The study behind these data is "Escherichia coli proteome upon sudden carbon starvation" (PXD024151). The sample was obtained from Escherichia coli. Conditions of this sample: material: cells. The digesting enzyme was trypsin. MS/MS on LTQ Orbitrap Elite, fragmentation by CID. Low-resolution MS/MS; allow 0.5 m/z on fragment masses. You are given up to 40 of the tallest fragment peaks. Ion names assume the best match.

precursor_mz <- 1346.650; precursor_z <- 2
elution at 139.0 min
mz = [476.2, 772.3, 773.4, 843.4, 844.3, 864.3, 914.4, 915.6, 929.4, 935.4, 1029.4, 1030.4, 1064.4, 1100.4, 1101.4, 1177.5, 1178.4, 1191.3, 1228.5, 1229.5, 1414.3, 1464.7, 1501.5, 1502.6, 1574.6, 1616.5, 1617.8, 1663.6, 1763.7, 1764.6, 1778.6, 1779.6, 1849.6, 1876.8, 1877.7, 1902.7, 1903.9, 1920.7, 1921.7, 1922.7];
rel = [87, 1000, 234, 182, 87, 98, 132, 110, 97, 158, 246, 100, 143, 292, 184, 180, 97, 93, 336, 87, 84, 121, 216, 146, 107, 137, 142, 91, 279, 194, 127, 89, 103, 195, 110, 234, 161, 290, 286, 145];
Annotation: 476.2 [y4], 772.3 [y7 +PAQ], 843.4 [y8 +A], 914.4 [y9 +A], 1029.4 [y10 +D], 1100.4 [y11 +A], 1228.5 [y13 +GA], 1501.5 [y16 +SAD], 1616.5 [y17 +D], 1763.7 [y18 +F], 1876.8 [y19 +I], 929.4 [b9], 1464.7 [b14], 1663.6 [b17 +GAA], 1778.6 [b18 +D], 1920.7 [b20 +AA], 1574.6 [b16-H2O], 773.4 [y7 M+1], 844.3 [y8 M+1], 1030.4 [y10 M+1], 1101.4 [y11 M+1], 1229.5 [y13 M+1], 1502.6 [y16 M+1], 1764.6 [y18 M+1], 1779.6 [b18 M+1], 1877.7 [y19 M+1], 1921.7 [b20 M+1]
Shortlist: {"TQTGALIMIFDSADGAADAAPAQAEEK": 0.90}
PTMs: none; Elemental formula: C114H182N30O43S; Calculated monoisotopic mass: 2691.2698 Da; Share of listed intensity explained: 76%; Cleavages seen: 11 of 26; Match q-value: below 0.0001; Order taken from the database: T1-M8, S12-D14, G15-A16, P21-Q23, A24-K27